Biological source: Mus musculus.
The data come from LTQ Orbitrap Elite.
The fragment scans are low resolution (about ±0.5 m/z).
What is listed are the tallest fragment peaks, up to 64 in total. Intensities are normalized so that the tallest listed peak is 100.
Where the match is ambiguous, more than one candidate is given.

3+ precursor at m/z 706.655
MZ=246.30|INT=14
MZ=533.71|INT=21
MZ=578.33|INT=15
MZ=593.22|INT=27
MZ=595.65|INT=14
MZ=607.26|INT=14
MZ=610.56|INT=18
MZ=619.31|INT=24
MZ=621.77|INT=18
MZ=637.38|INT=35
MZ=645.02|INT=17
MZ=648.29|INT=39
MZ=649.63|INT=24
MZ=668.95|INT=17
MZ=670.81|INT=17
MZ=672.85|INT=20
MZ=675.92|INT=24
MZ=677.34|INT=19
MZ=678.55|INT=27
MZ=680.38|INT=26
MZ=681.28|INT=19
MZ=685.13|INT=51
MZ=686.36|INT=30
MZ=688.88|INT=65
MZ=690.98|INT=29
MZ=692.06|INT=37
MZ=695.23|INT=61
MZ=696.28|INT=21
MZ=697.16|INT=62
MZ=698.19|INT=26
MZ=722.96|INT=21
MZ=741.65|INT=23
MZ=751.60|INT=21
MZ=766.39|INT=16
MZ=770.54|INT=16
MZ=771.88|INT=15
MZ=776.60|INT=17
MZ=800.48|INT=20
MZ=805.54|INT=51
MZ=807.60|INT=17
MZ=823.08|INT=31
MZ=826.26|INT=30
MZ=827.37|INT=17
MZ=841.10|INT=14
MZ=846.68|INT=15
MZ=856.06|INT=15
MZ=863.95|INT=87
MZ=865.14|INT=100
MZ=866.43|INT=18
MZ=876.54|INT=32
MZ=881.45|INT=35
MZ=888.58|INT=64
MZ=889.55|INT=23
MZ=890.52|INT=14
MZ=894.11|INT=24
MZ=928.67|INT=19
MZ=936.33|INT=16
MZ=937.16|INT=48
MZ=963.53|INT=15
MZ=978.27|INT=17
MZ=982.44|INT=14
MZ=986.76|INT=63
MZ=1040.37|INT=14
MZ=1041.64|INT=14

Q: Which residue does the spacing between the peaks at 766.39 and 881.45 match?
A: Peak-to-peak difference 115.06; matches aspartate (D), residue mass 115.03.

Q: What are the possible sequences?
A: [-17.0265]-QAHLC[+57.0215]VLASNC[+57.0215]DEPMYVK [almost certain, 99%]

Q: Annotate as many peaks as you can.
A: 246.30 = y2, 637.38 = y5, 766.39 = y6, 881.45 = y7, 1041.64 = y8, 578.33 = y9++, 621.77 = y10++, 593.22 = b5, 805.54 = b7, 876.54 = b8, 963.53 = b9, 741.65 = b13++, 937.16 = b16++, 986.76 = b17++, 619.31 = b11++ or y5-H2O

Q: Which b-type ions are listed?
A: b5, b7, b8, b9, b13, b16 and b17.

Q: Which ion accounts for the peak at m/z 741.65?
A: m/z 741.65 is due to b13++, that is, the first 13 residues (QAHLCVLASNCDE), charge 2+.